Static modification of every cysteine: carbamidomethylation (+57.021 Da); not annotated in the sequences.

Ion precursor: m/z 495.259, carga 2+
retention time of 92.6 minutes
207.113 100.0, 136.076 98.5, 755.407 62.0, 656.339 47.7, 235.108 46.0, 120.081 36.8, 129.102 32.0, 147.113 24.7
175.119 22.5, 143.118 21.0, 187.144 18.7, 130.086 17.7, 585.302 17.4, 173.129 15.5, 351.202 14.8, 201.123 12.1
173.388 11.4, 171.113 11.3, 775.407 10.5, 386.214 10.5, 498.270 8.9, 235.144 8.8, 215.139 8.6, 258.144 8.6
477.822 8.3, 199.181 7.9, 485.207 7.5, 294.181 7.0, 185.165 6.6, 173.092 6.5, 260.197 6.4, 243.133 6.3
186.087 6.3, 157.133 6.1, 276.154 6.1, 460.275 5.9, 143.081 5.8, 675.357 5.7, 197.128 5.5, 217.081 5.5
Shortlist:
- AYVASFGFK | 0.99
Matched intensity: 72%; Cleavages seen: 7 of 8; Neutral mass: 988.503 Da
Annotated peaks: 147.113: y1 +K, 294.181: y2 +F, 351.202: y3 +G, 498.270: y4 +F, 585.302: y5 +S, 656.339: y6 +A, 755.407: y7 +V, 235.108: b2 +AY, 129.102: y1-H2O, 130.086: y1-NH3, 207.113: a2, 143.118: VA-CO internal, 171.113: VA internal, 258.144: VAS internal, 120.081: imm. F, 136.076: imm. Y

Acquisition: Sample details: organism: human gut microbiota; material: fecal microbes (stool). Proteolysis: trypsin. Precursors were fragmented using HCD; instrument: Orbitrap Fusion.